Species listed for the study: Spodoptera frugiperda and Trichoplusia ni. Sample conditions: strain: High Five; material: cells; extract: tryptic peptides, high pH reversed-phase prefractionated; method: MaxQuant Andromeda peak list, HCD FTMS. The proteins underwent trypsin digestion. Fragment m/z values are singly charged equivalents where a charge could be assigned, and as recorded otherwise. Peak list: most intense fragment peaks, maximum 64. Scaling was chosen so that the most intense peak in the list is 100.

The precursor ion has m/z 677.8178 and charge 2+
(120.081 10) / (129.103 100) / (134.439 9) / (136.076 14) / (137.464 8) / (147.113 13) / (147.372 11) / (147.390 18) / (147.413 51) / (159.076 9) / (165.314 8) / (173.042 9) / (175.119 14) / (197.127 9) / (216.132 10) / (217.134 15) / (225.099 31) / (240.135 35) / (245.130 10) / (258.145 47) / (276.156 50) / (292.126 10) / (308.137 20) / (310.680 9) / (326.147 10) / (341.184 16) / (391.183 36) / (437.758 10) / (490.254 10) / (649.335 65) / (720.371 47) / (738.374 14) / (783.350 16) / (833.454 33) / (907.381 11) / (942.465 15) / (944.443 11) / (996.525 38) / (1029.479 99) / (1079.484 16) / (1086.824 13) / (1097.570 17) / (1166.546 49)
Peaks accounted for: 120.081 (imm. F), 129.103 (y1-H2O+), 147.113 (y1+), 258.145 (y2-H2O+), 276.156 (y2+), 308.137 (b3-H2O+), 326.147 (b3+), 391.183 (y3+), 490.254 (y4+), 738.374 (y6+), 942.465 (y8+), 1029.479 (y9+), 1079.484 (b10+), 1166.546 (y10+)
Matches:
* TSHSGFFTVDEK (prob. 99%)
Formula: C60H87N15O21
Theoretical neutral mass: 1353.6201 Da
Backbone bonds with an ion: 8 of 11
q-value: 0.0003
Precursor neutral mass: 1353.621 Da
Order taken from the database: T1-S2, G5-F6, F7-T8